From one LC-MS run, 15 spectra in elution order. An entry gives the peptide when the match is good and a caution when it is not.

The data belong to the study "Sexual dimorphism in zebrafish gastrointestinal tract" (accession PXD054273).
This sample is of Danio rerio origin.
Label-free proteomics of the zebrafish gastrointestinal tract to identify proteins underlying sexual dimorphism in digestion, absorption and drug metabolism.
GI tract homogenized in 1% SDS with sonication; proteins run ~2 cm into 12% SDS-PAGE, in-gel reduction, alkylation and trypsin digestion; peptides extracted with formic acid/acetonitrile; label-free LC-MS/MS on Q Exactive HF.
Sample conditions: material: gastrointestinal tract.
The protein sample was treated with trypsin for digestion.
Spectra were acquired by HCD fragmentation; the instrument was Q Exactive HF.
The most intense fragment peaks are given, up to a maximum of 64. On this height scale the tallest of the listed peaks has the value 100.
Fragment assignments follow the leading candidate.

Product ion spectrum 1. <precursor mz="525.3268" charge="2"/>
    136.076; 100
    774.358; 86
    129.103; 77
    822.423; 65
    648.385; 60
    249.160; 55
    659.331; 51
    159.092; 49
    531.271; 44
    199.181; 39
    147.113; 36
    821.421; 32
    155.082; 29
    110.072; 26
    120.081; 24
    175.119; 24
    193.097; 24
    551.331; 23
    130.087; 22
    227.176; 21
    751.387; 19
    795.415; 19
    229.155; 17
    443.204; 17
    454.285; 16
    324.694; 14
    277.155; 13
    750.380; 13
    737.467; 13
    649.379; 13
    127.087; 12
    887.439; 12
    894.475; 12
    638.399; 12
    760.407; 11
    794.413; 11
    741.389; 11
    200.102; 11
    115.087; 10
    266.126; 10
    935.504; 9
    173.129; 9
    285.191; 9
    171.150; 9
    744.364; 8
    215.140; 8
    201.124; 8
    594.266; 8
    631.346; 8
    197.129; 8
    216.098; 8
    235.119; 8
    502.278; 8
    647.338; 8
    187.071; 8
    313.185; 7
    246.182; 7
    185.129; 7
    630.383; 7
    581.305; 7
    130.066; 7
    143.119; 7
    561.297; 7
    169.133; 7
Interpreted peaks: 129.10 (y(1)-H2O) | 147.11 (y(1)) | 110.07 (Imm-H) | 130.09 (y(1)-NH3) | 229.16 (y(2)-NH3) | 454.29 (y(9)++) | 737.47 (y(7)) | 638.40 (y(6)) | 200.10 (b(3)) | 115.09 (a(2)) | 285.19 (a(4)) | 313.19 (b(4)) | 246.18 (y(2))
Call: AAGLVHAALVK 80%
Observed mass: 1048.639 Da

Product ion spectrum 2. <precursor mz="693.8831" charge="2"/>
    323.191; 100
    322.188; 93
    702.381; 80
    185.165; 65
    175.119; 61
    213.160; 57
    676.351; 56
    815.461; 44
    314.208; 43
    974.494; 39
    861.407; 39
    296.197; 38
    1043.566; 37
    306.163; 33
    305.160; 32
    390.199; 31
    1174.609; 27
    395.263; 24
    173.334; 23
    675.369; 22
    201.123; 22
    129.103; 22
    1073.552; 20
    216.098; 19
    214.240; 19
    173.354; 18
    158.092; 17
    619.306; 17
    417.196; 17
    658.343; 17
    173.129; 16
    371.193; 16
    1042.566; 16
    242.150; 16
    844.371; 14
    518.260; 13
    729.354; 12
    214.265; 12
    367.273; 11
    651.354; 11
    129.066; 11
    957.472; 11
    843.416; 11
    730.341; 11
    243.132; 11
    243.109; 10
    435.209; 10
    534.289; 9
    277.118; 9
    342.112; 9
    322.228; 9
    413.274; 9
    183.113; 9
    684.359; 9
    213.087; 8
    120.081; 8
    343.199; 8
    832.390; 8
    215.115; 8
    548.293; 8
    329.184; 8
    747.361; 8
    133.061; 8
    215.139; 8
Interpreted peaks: 185.17 (a(2)) | 213.16 (b(2)) | 314.21 (b(3)) | 974.49 (y(8)) | 861.41 (y(7)) | 296.20 (b(3)-H2O) | 390.20 (y(3)) | 1174.61 (y(10)) | 395.26 (b(4)-H2O) | 1073.55 (y(9)) | 619.31 (y(5)) | 518.26 (y(4)) | 729.35 (y(6)-H2O) | 957.47 (y(8)-NH3) | 730.34 (y(6)-NH3) | 413.27 (b(4)) | 747.36 (y(6)) | 133.06 (y(1))
Call: VLTVINQTQKEN 99%
Formula: C59H103N17O21
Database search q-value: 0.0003
Protein's organism: Danio rerio
Observed mass: 1385.752 Da
Peptide ends: one end was not made by the enzyme

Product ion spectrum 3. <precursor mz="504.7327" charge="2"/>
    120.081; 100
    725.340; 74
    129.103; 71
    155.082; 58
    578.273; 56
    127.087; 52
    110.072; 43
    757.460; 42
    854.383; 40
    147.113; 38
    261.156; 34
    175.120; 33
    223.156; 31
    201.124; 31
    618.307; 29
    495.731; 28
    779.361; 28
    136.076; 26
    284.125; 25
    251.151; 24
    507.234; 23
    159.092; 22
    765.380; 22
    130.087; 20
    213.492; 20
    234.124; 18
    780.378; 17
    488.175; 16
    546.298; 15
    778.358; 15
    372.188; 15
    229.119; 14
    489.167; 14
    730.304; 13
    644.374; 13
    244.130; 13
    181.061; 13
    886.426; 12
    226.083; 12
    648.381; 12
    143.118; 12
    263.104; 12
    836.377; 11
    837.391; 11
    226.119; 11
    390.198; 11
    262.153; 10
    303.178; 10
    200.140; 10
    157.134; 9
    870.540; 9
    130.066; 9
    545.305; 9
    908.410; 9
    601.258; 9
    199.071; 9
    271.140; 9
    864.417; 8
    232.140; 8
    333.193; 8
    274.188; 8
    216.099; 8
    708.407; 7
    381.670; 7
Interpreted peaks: 120.08 (Imm-F) | 725.34 (y(6)) | 155.08 (b(2)) | 578.27 (y(5)) | 127.09 (a(2)) | 854.38 (y(7)) | 175.12 (y(1)) | 495.73 (precursor-H2O++) | 284.13 (b(3)) | 507.23 (y(4)) | 836.38 (y(7)-H2O) | 262.15 (y(2))
Call: GPEFANMSR 99%
Formula: C42H65N13O14S
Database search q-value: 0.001
Protein's organism: Danio rerio
Observed mass: 1007.451 Da
Peptide ends: one end was not made by the enzyme

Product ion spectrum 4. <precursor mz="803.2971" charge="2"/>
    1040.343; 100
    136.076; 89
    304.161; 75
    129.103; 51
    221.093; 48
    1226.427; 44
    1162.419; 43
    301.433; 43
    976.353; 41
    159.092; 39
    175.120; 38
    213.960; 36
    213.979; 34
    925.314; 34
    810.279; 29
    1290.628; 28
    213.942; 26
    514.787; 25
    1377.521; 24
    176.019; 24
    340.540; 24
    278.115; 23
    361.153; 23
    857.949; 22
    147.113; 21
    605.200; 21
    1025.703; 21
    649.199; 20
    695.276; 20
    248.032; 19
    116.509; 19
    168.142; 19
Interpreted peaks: 1040.34 (y(8)) | 136.08 (Imm-Y) | 304.16 (y(2)) | 221.09 (b(2)) | 1226.43 (y(9)) | 976.35 (y(8)-CH4SO) | 159.09 (Imm-W) | 175.12 (y(1)) | 925.31 (y(7)) | 810.28 (y(6)) | 1377.52 (y(12)-CH4SO) | 278.12 (b(3)) | 361.15 (b(4)-H2O) | 605.20 (y(9)-NH3++) | 695.28 (y(5))
Call: YGGTWDDDM[Oxidation]EDER as its M+1 isotope 99%
Formula: C65H89N17O29S
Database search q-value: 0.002
Protein's organism: Danio rerio
Observed mass: 1604.580 Da (M+1 peak)

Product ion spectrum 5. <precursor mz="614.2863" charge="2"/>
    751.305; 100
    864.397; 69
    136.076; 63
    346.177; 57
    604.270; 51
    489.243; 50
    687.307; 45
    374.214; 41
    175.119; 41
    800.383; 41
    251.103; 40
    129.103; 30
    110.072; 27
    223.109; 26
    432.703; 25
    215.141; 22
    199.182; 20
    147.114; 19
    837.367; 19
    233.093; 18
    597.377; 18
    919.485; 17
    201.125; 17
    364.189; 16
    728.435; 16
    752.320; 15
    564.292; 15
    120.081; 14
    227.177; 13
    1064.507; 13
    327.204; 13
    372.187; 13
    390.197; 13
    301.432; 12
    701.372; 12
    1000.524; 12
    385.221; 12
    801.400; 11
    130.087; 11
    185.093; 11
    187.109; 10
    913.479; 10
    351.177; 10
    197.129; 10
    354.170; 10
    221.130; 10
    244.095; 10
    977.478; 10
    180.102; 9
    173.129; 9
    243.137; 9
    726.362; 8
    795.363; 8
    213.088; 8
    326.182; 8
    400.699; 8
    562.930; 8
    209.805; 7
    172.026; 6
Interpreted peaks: 751.31 (y(7)) | 864.40 (y(8)) | 136.08 (Imm-Y) | 346.18 (b(3)-H2O) | 604.27 (y(6)) | 489.24 (y(5)) | 687.31 (y(7)-CH4SO) | 374.21 (y(4)) | 175.12 (y(1)) | 251.10 (b(2)) | 223.11 (a(2)) | 432.70 (y(8)++) | 199.18 (int(II-CO)) | 233.09 (b(2)-H2O) | 201.13 (int(SI)) | 364.19 (b(3)) | 227.18 (int(II)) | 1064.51 (y(10)) | 913.48 (y(9)-CH4SO) | 244.10 (int(N[Deamidated]GA)) | 977.48 (y(9)) | 173.13 (int(SI-CO)) | 400.70 (y(8)-CH4SO++)
Call: YSIIM[Oxidation]DN[Deamidated]GAAR 99%
Formula: C51H82N14O19S
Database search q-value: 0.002
Observed mass: 1226.558 Da

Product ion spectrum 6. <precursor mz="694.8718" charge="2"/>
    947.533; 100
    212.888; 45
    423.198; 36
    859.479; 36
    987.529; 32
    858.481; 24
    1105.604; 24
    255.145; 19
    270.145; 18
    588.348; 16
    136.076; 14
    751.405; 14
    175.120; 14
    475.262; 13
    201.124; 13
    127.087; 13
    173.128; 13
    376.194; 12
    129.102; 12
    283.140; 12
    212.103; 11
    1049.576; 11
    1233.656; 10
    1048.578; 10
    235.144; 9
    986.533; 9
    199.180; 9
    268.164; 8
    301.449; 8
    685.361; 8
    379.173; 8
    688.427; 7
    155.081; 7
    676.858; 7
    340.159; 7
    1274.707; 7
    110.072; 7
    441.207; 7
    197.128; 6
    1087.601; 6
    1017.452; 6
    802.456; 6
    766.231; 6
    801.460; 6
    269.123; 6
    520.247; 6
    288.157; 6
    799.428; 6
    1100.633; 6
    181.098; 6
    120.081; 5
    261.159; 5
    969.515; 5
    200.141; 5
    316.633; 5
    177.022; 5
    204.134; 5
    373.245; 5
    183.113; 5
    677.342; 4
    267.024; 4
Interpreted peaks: 947.53 (y(8)) | 423.20 (b(6)-H2O) | 1105.60 (y(10)) | 255.15 (a(4)) | 588.35 (y(5)) | 136.08 (Imm-Y) | 751.41 (y(6)) | 175.12 (y(1)) | 475.26 (y(4)) | 127.09 (a(2)) | 283.14 (b(4)) | 212.10 (b(3)) | 1049.58 (y(9) 13C) | 1233.66 (y(12)) | 1048.58 (y(9)) | 685.36 (precursor-H2O++) | 155.08 (b(2)) | 340.16 (b(5)) | 441.21 (b(6)) | 197.13 (int(PV)) | 1087.60 (y(10)-H2O) | 520.25 (b(7)-H2O)
Call: GPGAGTPVYLTQAR as its M+1 isotope 99%
Formula: C61H98N18O19
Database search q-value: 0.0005
Protein's organism: Danio rerio
Observed mass: 1387.729 Da (M+1 peak)

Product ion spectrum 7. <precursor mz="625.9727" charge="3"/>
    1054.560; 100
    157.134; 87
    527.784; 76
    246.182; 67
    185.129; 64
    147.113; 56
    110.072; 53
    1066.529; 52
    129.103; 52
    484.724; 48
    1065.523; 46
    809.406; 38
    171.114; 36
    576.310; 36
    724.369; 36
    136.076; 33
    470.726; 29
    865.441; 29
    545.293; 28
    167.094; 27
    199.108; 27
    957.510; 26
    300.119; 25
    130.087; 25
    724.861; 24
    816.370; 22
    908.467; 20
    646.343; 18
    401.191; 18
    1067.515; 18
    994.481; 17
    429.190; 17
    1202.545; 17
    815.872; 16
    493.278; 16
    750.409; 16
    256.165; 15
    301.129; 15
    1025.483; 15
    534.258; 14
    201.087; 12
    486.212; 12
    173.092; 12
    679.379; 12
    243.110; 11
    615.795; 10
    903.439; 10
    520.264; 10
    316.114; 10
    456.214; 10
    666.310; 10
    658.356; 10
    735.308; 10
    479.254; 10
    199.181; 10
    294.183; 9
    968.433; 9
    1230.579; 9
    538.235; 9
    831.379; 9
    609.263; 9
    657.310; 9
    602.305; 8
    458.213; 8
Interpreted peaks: none
Call: unknown
Observed mass: 1874.896 Da

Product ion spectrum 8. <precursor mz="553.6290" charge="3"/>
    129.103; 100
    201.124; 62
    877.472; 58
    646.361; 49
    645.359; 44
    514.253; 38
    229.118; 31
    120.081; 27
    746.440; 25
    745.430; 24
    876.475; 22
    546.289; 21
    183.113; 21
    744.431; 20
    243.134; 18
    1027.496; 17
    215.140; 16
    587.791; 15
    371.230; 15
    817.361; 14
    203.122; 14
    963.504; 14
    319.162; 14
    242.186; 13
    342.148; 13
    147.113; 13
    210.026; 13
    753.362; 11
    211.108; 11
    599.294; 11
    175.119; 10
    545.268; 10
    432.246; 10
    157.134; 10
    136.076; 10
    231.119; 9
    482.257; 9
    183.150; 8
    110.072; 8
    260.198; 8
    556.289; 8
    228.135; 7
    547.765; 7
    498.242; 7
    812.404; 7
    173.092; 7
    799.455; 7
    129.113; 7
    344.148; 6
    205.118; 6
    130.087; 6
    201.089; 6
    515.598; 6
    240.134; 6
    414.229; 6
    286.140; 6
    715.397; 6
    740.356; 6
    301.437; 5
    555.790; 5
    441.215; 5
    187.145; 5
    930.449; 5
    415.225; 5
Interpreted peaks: 514.25 (y(9)++) | 120.08 (Imm-F) | 1027.50 (y(9)) | 587.79 (y(10)++) | 371.23 (b(3)) | 817.36 (y(7)) | 963.50 (y(9)-CH4SO) | 242.19 (b(2)) | 753.36 (y(7)-CH4SO) | 599.29 (y(5)) | 175.12 (y(1)) | 482.26 (y(9)-CH4SO++) | 110.07 (Imm-H) | 556.29 (y(10)-CH4SO++ 13C) | 498.24 (y(4)) | 129.11 (Imm-R) | 515.60 (y(13)+++) | 555.79 (y(10)-CH4SO++) | 930.45 (y(8))
Call: LKEIFPIAM[Oxidation]THADR as its M+1 isotope 99%
Formula: C74H120N20O21S
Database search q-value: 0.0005
Observed mass: 1657.865 Da (M+1 peak)

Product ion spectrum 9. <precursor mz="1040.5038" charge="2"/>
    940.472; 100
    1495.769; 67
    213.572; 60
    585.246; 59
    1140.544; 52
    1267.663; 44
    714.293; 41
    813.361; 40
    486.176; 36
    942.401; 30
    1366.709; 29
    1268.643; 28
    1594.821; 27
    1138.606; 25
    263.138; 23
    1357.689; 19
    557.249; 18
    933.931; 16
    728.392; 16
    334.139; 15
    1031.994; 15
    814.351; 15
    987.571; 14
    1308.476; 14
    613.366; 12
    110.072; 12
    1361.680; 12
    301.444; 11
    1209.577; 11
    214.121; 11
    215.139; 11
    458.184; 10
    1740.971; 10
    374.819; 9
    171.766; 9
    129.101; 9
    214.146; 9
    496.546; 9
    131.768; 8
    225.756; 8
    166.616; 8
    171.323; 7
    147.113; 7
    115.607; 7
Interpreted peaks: 940.47 (y(8)) | 1495.77 (y(13)) | 585.25 (b(5)) | 1140.54 (b(10)) | 1267.66 (y(11)) | 714.29 (b(6)) | 813.36 (b(7)) | 486.18 (b(4)) | 942.40 (b(8)) | 1366.71 (y(12)) | 1594.82 (y(14)) | 1138.61 (y(10)) | 557.25 (a(5)) | 728.39 (y(6)) | 1031.99 (precursor-NH3++) | 613.37 (y(5)) | 110.07 (Imm-H) | 215.14 (y(2)) | 458.18 (a(4))
Call: TC[Carbamidomethyl]SHVEVEVVPDDIERPV 99%
Formula: C88H142N24O32S
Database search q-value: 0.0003
Protein's organism: Danio rerio
Observed mass: 2078.993 Da
Peptide ends: one end was not made by the enzyme

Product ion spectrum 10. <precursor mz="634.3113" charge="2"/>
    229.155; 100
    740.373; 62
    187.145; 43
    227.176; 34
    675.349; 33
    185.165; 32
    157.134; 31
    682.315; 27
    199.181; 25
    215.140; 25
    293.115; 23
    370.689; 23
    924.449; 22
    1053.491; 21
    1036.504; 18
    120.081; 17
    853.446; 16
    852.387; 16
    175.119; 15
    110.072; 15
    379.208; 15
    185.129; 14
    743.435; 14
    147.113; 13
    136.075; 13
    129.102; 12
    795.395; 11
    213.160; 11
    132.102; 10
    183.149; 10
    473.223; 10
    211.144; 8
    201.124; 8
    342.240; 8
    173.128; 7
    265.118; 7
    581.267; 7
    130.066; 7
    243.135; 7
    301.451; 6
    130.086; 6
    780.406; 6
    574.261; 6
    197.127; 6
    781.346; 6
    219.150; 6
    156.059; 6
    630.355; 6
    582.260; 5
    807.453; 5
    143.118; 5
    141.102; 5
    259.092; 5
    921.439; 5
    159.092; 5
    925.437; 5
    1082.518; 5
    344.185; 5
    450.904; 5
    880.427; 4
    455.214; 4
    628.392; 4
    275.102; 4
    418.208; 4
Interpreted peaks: 187.15 (a(2)) | 682.32 (y(5)) | 215.14 (b(2)) | 924.45 (y(7)) | 1053.49 (y(8)) | 120.08 (Imm-F) | 175.12 (y(1)) | 795.40 (y(6)) | 473.22 (b(4)) | 581.27 (y(4)) | 197.13 (b(2)-H2O) | 344.19 (b(3)) | 455.21 (b(4)-H2O)
Call: TLEEITSD[Carbamidomethyl]FR 25%
Observed mass: 1266.608 Da

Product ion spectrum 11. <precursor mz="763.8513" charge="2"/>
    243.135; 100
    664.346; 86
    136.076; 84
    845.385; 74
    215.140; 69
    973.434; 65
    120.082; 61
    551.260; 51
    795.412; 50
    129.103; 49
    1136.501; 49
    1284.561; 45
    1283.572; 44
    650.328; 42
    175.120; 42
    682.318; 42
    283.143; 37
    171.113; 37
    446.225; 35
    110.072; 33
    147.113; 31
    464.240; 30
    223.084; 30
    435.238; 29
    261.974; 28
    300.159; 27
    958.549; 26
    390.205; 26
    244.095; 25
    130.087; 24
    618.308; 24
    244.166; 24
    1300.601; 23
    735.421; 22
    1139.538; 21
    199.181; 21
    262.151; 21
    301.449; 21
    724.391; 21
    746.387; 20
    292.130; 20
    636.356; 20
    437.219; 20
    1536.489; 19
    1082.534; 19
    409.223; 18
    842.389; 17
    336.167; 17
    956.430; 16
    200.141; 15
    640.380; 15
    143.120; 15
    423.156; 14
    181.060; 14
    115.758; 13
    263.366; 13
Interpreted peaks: 243.14 (b(2)) | 136.08 (Imm-Y) | 845.39 (y(6)) | 215.14 (a(2)) | 973.43 (y(7)) | 120.08 (Imm-F) | 1136.50 (y(8)) | 1283.57 (y(9)) | 175.12 (y(1)) | 682.32 (y(5)) | 390.21 (b(3)) | 262.15 (y(2)) | 956.43 (y(7)-NH3)
Call: LEFYQYYQESR as its M+1 isotope 99%
Formula: C71H96N16O22
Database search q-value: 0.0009
Protein's organism: Danio rerio
Observed mass: 1525.688 Da (M+1 peak)

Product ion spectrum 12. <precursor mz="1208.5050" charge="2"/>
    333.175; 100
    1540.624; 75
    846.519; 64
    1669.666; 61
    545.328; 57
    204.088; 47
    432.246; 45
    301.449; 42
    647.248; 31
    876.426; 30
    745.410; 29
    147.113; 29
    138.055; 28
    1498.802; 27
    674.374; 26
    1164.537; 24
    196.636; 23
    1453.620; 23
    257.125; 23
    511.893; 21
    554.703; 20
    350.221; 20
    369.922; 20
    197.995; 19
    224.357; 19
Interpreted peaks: 333.18 (y(3)) | 1540.62 (y(13)) | 1669.67 (y(14)) | 545.33 (y(5)) | 432.25 (y(4)) | 647.25 (b(6)) | 745.41 (y(7)) | 147.11 (y(1)) | 674.37 (y(6)) | 1164.54 (y(10)) | 1453.62 (y(12)) | 257.13 (b(3))
Call: AGQQM[Oxidation]DVESC[Carbamidomethyl]EC[Carbamidomethyl]QMAEIVGEK as its M+1 isotope 99%
Formula: C94H155N27O39S4
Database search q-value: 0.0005
Observed mass: 2414.995 Da (M+1 peak)

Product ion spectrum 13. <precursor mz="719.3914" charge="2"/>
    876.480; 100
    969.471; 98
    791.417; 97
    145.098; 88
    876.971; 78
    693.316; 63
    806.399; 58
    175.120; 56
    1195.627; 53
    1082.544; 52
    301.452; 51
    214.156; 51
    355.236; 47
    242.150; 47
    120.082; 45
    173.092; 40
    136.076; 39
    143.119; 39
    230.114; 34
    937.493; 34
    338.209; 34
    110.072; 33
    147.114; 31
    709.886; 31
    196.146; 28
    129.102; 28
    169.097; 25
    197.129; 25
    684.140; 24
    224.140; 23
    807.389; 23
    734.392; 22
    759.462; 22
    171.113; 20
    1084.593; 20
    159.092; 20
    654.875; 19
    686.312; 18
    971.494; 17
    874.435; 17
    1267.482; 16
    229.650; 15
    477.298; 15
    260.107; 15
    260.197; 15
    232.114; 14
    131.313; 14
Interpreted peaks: 969.47 (y(8)) | 693.32 (y(6)) | 806.40 (y(7)) | 175.12 (y(1)) | 1195.63 (y(10)) | 1082.54 (y(9)) | 214.16 (a(2)) | 355.24 (b(3)) | 242.15 (b(2)) | 136.08 (Imm-Y) | 338.21 (b(3)-NH3) | 709.89 (precursor-H2O++) | 224.14 (b(2)-H2O)
Call: QLLLYLTSNSER as its M+1 isotope 99%
Formula: C63H105N17O21
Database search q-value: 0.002
Protein's organism: Danio rerio
Observed mass: 1436.768 Da (M+1 peak)

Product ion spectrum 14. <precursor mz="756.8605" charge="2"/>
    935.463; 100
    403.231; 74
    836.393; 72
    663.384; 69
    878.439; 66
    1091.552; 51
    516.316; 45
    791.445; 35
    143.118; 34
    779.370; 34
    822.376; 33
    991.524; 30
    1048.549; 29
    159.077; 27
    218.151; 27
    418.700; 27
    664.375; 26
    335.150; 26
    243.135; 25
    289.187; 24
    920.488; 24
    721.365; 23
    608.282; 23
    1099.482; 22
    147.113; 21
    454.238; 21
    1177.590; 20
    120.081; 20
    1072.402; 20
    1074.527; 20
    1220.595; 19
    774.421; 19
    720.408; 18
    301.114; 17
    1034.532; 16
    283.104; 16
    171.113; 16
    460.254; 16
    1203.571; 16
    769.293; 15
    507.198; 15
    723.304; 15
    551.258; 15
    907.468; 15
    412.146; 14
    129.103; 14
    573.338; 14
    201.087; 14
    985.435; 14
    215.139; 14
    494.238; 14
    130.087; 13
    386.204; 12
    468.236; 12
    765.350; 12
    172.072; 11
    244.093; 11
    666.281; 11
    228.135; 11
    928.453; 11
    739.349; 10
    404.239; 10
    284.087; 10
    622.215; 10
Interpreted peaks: 822.38 (y(7)) | 1099.48 (y(9)) | 120.08 (Imm-F) | 201.09 (b(2)) | 985.44 (y(8)) | 494.24 (y(4))
Call: EALVNYAEQFGDR as its M+1 isotope 60%
Observed mass: 1511.706 Da (M+1 peak)

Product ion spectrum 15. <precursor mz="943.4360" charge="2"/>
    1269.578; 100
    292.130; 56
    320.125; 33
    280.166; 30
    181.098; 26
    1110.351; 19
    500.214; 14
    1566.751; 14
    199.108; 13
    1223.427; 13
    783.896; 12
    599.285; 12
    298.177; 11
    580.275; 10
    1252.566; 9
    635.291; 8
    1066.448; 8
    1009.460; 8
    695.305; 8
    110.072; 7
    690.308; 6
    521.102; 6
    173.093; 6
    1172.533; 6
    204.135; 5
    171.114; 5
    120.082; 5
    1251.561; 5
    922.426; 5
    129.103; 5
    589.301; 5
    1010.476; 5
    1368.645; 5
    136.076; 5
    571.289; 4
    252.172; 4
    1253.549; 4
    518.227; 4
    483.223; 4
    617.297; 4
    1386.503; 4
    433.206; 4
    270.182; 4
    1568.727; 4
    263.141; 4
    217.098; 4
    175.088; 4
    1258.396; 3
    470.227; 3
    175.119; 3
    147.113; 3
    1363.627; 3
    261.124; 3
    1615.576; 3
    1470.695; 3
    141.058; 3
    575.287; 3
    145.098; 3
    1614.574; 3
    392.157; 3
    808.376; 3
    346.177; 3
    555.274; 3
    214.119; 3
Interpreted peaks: 1269.58 (y(11)) | 292.13 (a(2)) | 320.13 (b(2)) | 280.17 (int(PTV-H2O)) | 181.10 (int(PT-H2O)) | 500.21 (b(4)-H2O) | 1566.75 (y(14)) | 199.11 (int(PT)) | 599.29 (b(5)-H2O) | 298.18 (int(PTV)) | 580.28 (y(5)) | 1252.57 (y(11)-NH3) | 635.29 (y(11)++) | 1009.46 (y(9)) | 695.31 (y(6)) | 690.31 (int(PYSNLD)) | 1172.53 (y(10)) | 204.14 (y(2)) | 171.11 (int(PT-CO)) | 120.08 (Imm-F) | 1251.56 (y(11)-H2O) | 922.43 (y(8)) | 129.10 (y(1)-H2O) | 589.30 (a(5)) | 1368.65 (y(12)) | 136.08 (Imm-Y) | 518.23 (b(4)) | 617.30 (b(5)) | 433.21 (y(4)) | 147.11 (y(1)) | 261.12 (int(PY)) | 575.29 (int(PYSNL)) | 346.18 (int(FPT))
Call: D[Carbamidomethyl]FPTVPYSNLDFNDGK 35% or [Carbamidomethyl]-DFPTVPYSNLDFNDGK 35%
Observed mass: 1884.857 Da